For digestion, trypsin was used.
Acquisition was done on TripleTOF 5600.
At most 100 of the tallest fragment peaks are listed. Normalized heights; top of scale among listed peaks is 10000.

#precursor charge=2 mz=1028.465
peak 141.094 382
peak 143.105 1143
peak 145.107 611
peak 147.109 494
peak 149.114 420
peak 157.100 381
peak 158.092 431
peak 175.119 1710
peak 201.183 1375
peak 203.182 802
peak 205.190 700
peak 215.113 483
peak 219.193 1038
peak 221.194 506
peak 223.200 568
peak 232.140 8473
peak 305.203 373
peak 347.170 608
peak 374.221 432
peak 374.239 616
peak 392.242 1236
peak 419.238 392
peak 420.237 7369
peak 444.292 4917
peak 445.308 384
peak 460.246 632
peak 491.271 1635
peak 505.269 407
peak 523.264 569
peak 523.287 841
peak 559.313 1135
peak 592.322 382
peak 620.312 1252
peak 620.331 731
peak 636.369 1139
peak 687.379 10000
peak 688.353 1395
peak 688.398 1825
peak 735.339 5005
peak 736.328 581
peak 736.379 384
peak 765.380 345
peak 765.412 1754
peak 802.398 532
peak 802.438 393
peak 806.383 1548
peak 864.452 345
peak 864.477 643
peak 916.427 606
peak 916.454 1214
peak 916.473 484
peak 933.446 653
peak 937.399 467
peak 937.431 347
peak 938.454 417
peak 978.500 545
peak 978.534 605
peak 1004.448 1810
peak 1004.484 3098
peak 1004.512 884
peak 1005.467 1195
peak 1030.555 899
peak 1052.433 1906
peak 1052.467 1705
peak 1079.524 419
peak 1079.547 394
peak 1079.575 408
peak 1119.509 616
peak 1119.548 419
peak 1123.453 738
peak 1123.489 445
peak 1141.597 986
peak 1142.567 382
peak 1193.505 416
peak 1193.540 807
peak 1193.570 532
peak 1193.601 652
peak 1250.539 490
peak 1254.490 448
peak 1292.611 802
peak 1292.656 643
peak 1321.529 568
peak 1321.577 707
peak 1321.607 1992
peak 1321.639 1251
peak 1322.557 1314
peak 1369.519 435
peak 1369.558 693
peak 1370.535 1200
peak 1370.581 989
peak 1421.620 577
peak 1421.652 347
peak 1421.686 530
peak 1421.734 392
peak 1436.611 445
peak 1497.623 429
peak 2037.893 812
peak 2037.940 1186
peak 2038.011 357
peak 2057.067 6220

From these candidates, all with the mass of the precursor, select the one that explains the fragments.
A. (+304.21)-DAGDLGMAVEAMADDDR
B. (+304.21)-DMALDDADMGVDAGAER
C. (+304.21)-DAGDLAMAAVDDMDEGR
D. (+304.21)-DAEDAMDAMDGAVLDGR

D, which is (+304.21)-DAEDAMDAMDGAVLDGR. For the b and y ions, the match counts are 3 for A, 3 for B, 5 for C and 23 for D.

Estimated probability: 99%
What each peak is:
158.092,y(1)-NH3
175.119,y(1)
215.113,y(2)-NH3
232.140,y(2)
347.170,y(3)
392.242,a(1)
420.237,b(1)
460.246,y(4)
491.271,b(2)
559.313,y(5)
592.322,a(3)
620.312,b(3)
687.379,y(7)
735.339,b(4)
802.398,y(8)
806.383,b(5)
916.427,y(9)-NH3
933.446,y(9)
937.431,b(6)
1004.484,y(10)
1052.467,b(7)
1119.509,y(11)
1123.489,b(8)
1250.539,y(12)
1321.577,y(13)
1369.558,b(10)
1436.611,y(14)
1497.623,b(12)